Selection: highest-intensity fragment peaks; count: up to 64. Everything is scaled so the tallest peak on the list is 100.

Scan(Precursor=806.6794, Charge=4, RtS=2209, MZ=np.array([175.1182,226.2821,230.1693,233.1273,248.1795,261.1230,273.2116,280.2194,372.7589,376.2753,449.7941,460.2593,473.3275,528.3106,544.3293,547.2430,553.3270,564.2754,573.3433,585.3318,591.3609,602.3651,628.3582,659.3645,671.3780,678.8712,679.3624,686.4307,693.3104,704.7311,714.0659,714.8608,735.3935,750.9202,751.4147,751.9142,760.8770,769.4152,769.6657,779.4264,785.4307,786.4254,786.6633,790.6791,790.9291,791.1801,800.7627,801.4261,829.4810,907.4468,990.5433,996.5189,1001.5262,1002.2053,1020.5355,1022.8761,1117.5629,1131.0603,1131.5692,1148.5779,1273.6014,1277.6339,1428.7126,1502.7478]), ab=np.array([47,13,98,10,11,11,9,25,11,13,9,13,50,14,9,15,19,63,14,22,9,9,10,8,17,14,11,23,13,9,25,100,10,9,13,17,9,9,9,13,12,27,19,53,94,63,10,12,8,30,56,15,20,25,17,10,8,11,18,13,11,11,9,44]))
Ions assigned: 175.1182 y1 +R, 564.2754 y4 +PYE, 693.3104 y5 +E, 907.4468 y7 +TL, 1020.5355 y8 +L, 1148.5779 y9 +Q, 1277.6339 y10 +E, 1502.7478 y12 +PQ, 1117.5629 y16++, 735.3935 b12+++, 547.2430 y4-NH3, 1131.5692 y9-NH3, 790.6791 parent-CH4SO++++, 230.1693 intact tag, 790.9291 parent-CH4SO++++ M+1, 791.1801 parent-CH4SO++++ M+2
Leading candidate: [TMT6plex]-K[TMT6plex]M[Oxidation]QQENMK[TMT6plex]PQEQLTLEPYER
Assignment confidence: 75%
Runners-up: [TMT6plex]-K[TMT6plex]MQQENM[Oxidation]K[TMT6plex]PQEQLTLEPYER [15%]
Positional isomers that this scan does not fully resolve.

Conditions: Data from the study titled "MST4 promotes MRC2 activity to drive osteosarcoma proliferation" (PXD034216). Sampled organism(s): Homo sapiens. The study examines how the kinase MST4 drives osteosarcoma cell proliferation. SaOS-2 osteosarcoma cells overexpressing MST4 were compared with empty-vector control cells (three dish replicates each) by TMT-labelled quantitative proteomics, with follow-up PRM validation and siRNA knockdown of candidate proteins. Conditions of this sample: strain: SaOS-2; material: osteosarcoma cells; tmt mix: MST4 overexpression and empty vector control, three replicates each. Cleavage enzyme: trypsin. Spectra from Orbitrap Fusion, fragmentation method HCD.